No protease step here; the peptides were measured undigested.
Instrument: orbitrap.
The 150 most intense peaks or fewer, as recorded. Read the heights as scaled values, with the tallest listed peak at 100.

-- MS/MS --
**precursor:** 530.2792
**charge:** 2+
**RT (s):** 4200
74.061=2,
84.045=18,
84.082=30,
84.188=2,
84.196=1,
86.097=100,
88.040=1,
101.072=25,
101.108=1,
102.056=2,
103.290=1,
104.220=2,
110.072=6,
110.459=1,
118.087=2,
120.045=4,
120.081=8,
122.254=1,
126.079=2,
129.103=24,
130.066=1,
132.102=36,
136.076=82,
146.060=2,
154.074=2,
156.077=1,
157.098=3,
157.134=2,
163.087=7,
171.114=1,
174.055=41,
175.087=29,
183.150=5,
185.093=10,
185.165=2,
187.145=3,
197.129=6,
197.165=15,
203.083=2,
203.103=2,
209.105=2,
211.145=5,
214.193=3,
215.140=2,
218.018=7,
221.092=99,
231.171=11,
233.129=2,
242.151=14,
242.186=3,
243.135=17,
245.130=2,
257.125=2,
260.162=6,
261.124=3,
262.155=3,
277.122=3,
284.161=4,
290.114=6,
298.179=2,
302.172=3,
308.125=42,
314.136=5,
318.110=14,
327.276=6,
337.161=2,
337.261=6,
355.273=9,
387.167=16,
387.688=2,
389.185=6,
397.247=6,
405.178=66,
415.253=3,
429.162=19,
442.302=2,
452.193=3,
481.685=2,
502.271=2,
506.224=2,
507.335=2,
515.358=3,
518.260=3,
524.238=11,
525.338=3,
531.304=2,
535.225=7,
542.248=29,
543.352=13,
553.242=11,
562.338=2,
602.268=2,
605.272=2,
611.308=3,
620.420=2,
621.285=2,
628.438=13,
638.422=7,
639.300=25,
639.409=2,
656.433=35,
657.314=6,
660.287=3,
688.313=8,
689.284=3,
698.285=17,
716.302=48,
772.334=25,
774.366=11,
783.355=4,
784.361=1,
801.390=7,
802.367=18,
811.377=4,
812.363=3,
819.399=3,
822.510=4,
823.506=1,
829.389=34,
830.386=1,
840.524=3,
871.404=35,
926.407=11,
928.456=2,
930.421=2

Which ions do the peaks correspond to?
mz,ion
132.102,y1
231.171,y2
209.105,b2
337.161,b3
452.193,b4
553.242,b5
277.122,b5++
716.302,b6
829.389,b7
928.456,b8
535.225,b5-H2O
698.285,b6-H2O
811.377,b7-H2O
812.363,b7-NH3
801.390,a7
74.061,imm. T
84.045,imm. Q-NH3
86.097,imm. L/I
88.040,imm. D
101.072,imm. Q
110.072,imm. H
136.076,imm. Y
830.386,b7 isotope

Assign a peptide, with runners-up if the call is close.
HAQDTYLVL
Confidence: almost certain, 99%

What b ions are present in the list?
b2, b3, b4, b5, b6, b7 and b8.

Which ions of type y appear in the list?
y1 and y2.

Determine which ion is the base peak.
m/z 86.097 represents imm. L/I, namely the immonium ion of leucine or isoleucine.